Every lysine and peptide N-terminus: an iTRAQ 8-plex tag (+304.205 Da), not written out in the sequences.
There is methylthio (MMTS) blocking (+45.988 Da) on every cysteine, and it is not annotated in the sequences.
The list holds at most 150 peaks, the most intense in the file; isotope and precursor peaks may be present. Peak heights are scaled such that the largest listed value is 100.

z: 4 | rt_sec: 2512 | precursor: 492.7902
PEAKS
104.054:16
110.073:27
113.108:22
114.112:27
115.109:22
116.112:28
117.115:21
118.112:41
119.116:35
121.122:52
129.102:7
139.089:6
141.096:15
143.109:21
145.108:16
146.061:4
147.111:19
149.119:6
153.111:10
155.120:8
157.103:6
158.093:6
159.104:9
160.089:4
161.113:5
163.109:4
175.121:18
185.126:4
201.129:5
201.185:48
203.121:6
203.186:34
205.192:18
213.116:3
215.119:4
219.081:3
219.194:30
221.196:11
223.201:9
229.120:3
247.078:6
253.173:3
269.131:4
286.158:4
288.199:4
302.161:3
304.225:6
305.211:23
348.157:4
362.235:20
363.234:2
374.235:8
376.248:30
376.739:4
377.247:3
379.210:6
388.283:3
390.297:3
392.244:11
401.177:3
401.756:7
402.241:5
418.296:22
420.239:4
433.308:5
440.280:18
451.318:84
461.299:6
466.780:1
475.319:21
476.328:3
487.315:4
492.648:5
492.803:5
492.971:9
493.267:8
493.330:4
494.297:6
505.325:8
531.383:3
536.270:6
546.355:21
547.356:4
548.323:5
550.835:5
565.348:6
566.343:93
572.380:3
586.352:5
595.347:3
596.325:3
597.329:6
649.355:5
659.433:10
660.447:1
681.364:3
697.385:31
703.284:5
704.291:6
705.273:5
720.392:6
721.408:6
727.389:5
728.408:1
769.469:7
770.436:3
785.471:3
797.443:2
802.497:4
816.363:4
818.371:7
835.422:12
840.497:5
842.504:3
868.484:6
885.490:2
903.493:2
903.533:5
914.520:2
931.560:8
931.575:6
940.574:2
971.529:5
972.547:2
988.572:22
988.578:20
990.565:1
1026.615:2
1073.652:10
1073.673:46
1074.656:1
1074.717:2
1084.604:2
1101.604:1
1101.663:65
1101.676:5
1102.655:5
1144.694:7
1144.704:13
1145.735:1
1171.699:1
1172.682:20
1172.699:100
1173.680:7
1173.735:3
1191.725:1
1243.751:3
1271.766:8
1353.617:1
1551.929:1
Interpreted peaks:
mz,ion
451.318,y1
566.343,y2
697.385,y3
418.296,b1
531.383,b2
802.497,b4
401.756,b4 2+
931.560,b5
988.572,b6
1101.663,b7
1172.699,b8
1271.766,b9
433.308,y1-H2O
548.323,y2-H2O
785.471,b4-NH3
914.520,b5-NH3
971.529,b6-NH3
390.297,a1
1144.694,a8
401.177,internal-RDE
104.054,M immonium
305.211,cleaved tag
113.108,reporter
114.112,reporter
115.109,reporter
116.112,reporter
117.115,reporter
118.112,reporter
119.116,reporter
121.122,reporter
Interpretation: LIRDEGLAVMDK, probability 0.99
Mods: only the fixed ones
Monoisotopic mass: 1967.1335 Da
Share of listed intensity explained: 45%
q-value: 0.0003
Precursor neutral mass: 1967.132 Da

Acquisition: Source species: Homo sapiens. The sample: strain: Calu-3; material: cells. Digested with trypsin. Tandem mass spectra were obtained on TripleTOF 5600.